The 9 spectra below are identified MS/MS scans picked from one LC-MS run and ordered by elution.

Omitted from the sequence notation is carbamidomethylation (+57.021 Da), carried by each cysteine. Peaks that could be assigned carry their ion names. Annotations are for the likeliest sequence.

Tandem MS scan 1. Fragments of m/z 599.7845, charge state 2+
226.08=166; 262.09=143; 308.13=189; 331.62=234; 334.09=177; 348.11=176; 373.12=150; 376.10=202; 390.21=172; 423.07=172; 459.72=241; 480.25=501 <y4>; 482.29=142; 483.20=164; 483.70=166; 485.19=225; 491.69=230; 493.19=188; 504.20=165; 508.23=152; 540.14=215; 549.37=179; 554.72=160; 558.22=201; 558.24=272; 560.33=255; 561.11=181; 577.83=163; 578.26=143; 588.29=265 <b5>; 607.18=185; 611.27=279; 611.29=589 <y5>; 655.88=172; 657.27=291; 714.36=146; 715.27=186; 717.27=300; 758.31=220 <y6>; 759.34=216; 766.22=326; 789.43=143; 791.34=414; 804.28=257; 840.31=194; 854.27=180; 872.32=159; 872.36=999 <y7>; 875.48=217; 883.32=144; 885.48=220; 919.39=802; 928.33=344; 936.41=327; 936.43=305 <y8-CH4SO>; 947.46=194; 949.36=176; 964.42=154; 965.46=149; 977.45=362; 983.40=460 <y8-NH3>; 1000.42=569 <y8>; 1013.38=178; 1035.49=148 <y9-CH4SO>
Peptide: VVQNM(+15.99)MFEGK (confidence 0.98)
Modified residues: oxidation on M5; Bonds covered: 5 of 9; Observed mass: 1197.554 Da; Residues whose order the peaks leave open: F7-K10

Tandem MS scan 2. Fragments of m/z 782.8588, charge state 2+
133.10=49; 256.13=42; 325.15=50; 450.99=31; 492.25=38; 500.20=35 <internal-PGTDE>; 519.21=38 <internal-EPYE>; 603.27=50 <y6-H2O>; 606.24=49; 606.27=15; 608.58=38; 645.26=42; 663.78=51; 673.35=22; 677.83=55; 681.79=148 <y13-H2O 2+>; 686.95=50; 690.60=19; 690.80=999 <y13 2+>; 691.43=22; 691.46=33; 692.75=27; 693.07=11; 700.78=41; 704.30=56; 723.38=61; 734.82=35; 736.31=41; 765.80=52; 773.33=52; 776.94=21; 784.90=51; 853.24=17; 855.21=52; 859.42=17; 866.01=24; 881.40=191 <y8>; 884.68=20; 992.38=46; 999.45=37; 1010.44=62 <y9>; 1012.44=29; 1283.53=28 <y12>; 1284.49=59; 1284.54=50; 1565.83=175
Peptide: ALPGTDEPYESSGNK (confidence 0.90)
Modified residues: none; Bonds covered: 4 of 14; Observed mass: 1563.703 Da; Residues whose order the peaks leave open: A1-L2, G4-D6, P8-K15

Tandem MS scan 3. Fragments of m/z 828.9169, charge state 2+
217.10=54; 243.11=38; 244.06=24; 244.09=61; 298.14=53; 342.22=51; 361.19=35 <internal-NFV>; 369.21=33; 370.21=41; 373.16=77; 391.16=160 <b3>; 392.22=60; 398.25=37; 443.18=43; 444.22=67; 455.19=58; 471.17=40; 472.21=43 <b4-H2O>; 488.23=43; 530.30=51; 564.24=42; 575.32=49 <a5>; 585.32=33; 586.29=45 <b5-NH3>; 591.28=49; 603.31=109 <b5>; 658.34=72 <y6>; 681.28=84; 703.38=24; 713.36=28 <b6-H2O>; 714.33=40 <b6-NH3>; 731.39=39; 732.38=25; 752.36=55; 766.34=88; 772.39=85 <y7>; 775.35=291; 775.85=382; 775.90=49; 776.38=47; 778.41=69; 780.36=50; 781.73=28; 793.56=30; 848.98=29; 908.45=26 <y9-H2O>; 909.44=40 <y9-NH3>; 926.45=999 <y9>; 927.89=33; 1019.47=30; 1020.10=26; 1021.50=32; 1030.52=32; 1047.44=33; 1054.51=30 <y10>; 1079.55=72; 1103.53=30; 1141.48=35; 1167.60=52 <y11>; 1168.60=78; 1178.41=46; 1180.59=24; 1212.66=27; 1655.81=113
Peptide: ENFVLQPGNPDEAVK (confidence 0.90)
Modified residues: none; Bonds covered: 6 of 14; Observed mass: 1655.819 Da; Residues whose order the peaks leave open: E1-F3, P7-G8, P10-K15

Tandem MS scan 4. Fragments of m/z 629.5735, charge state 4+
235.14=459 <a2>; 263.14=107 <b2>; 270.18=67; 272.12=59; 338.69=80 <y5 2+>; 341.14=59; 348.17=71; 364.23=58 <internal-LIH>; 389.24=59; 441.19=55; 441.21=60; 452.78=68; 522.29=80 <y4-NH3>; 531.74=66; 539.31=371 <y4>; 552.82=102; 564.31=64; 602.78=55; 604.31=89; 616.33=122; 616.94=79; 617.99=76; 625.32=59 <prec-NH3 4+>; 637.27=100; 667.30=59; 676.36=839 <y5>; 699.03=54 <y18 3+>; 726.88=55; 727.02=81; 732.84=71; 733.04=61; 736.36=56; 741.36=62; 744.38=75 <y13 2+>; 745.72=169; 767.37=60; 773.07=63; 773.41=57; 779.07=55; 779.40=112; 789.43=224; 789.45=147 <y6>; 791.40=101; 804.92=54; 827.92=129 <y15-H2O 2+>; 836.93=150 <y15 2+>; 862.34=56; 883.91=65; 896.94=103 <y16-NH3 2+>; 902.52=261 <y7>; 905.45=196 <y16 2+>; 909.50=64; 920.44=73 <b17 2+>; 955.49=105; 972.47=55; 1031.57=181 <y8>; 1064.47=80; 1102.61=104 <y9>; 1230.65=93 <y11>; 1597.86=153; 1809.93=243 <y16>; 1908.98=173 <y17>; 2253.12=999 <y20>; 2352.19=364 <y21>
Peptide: YVGTWVHGQQEGAAELIHLNHR (confidence 0.99)
Modified residues: none; Bonds covered: 14 of 21; Observed mass: 2514.265 Da; Residues whose order the peaks leave open: G3-T4, G8-Q9, Q10-E11, G12-A13, L19-R22

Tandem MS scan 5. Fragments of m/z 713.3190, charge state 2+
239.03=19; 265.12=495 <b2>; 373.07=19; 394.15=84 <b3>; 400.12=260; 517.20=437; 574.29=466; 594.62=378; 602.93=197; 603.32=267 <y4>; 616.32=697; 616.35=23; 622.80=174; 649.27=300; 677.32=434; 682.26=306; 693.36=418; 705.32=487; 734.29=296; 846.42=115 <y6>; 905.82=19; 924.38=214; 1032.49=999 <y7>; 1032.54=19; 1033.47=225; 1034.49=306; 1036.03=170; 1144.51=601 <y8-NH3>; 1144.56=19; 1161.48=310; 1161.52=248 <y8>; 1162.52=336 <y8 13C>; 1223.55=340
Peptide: TYEWNEWELR (confidence 0.90)
Modified residues: none; Bonds covered: 4 of 9; Observed mass: 1424.623 Da; Residues whose order the peaks leave open: T1-Y2, N5-E6, W7-R10

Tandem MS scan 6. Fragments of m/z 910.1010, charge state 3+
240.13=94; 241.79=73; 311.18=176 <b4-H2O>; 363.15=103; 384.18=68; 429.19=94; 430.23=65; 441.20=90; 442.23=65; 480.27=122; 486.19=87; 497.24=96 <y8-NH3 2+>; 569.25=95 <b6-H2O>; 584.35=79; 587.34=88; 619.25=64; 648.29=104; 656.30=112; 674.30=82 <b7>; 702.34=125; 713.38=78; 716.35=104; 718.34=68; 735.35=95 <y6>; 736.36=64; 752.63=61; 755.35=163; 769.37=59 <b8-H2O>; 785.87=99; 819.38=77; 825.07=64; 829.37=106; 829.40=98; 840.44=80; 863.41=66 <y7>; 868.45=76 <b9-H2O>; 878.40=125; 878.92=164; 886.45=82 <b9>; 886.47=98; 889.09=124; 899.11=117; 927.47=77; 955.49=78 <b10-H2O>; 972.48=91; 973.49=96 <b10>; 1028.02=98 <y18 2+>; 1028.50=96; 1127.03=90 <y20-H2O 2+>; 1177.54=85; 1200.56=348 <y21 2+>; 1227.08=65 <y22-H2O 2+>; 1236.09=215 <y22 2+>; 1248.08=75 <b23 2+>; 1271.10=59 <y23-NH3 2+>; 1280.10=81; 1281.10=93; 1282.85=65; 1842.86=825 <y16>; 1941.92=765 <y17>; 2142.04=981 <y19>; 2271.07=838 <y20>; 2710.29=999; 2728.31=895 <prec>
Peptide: GLSAEESLVSVSTEDTLFQKEEDSK (confidence 0.90)
Modified residues: none; Bonds covered: 11 of 24; Observed mass: 2727.281 Da; Residues whose order the peaks leave open: G1-S3, V11-F18, K20-D23, S24-K25

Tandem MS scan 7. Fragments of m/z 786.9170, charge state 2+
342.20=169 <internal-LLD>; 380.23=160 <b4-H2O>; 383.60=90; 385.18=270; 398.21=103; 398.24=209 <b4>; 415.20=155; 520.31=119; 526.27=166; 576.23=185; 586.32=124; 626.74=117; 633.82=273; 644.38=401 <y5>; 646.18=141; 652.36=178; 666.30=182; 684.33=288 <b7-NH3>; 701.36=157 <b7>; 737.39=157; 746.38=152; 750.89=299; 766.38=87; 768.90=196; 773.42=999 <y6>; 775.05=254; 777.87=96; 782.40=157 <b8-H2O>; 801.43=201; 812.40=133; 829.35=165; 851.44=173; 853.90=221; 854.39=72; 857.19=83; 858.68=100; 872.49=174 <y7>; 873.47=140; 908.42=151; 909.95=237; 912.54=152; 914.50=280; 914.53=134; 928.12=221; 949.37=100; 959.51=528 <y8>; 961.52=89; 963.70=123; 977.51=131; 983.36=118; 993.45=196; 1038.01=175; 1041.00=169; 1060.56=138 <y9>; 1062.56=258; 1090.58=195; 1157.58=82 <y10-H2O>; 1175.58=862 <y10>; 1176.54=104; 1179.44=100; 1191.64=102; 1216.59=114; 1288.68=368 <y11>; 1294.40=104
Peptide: GNLLDTSVEQDLIR (confidence 0.99)
Modified residues: none; Bonds covered: 7 of 13; Observed mass: 1571.819 Da; Residues whose order the peaks leave open: G1-L3, Q10-R14

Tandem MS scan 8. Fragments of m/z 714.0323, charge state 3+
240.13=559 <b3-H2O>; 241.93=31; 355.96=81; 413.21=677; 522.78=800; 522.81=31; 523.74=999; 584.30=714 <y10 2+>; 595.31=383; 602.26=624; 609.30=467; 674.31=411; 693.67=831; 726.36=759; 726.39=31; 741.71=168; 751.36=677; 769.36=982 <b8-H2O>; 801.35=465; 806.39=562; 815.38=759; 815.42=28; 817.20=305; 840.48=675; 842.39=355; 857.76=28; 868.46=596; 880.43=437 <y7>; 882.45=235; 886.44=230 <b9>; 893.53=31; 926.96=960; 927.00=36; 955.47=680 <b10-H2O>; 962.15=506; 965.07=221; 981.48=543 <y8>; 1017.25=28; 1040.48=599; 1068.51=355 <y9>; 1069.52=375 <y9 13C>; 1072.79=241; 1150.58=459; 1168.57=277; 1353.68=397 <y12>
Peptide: GLSAEESLVSVSTEDTLFQK (confidence 0.90)
Modified residues: none; Bonds covered: 6 of 19; Observed mass: 2139.075 Da; Residues whose order the peaks leave open: G1-L8, E14-K20

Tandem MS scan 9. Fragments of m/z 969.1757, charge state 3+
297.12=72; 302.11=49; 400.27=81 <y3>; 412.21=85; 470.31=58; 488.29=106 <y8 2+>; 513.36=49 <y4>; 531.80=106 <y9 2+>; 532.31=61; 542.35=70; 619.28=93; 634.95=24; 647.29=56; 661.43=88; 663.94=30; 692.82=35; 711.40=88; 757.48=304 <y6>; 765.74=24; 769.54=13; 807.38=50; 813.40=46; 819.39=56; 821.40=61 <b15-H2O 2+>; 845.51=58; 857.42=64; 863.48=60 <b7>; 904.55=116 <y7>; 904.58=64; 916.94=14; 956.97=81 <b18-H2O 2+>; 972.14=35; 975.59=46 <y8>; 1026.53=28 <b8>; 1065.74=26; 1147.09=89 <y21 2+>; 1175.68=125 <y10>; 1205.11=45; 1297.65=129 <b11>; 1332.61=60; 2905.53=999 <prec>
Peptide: LVVWDIHYPSSTSSSAISAFPFIKPR (confidence 0.90)
Modified residues: none; Bonds covered: 11 of 25; Observed mass: 2904.505 Da; Residues whose order the peaks leave open: L1-D5, I6-H7, P9-S11, T12-A16, P21-F22, K24-R26

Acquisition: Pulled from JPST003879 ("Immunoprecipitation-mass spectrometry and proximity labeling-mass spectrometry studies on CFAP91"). The sample was prepared from Mus musculus. The study asks which proteins interact with or lie close to the radial spoke 3 protein CFAP91 in mouse testis and sperm. Testis lysates from wild-type mice and from Cfap91 knockout mice rescued with a CFAP91-BioID2-3xFLAG transgene were immunoprecipitated with anti-FLAG. Sperm from the same genotypes were biotin-labelled and streptavidin pull-downs were analysed by LC-MS/MS. Sample details: method: nanoLC-MS/MS, timsTOF Pro. Cleaved with trypsin.